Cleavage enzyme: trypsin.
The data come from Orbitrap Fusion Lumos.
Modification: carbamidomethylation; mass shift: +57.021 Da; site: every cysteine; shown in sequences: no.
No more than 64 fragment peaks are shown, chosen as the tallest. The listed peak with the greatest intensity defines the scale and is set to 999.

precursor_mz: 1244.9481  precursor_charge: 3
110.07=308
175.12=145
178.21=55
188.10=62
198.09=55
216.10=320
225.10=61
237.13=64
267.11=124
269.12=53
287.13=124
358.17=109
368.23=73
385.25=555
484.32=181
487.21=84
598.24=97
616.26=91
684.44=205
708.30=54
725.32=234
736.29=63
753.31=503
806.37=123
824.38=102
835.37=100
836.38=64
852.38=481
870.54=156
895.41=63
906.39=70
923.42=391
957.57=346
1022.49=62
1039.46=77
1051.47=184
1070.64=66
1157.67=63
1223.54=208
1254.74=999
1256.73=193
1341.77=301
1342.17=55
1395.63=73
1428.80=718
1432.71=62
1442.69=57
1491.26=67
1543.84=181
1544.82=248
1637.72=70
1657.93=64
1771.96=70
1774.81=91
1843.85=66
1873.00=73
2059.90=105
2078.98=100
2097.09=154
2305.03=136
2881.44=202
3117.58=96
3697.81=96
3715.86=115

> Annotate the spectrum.
110.07 → immonium H
175.12 → y1
188.10 → a2
198.09 → b2-H2O
216.10 → b2
225.10 → internal HS
237.13 → internal HV
267.11 → internal EH
269.12 → b3-H2O
287.13 → b3
358.17 → b4
368.23 → y3-NH3
385.25 → y3
484.32 → y4
487.21 → b5
598.24 → b6-H2O
616.26 → b6
684.44 → y6
725.32 → a7
736.29 → b7-NH3
753.31 → b7
824.38 → a8
835.37 → b8-NH3
852.38 → b8
870.54 → y8
906.39 → b9-NH3
923.42 → b9
957.57 → y9
1051.47 → b10
1070.64 → y10
1157.67 → y11
1223.54 → b12
1254.74 → y12
1341.77 → y13
1395.63 → b14
1428.80 → y14
1432.71 → y28-NH3 2+
1543.84 → y15
1637.72 → b16
1774.81 → b17
1843.85 → b18-H2O
2059.90 → b20-NH3
2305.03 → b22
2881.44 → y28
3117.58 → y30

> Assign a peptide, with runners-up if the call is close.
NTAAEEHVAQGDATLEHSTNLDSSPSLSSVTVVPLR
How sure: very strong, 99%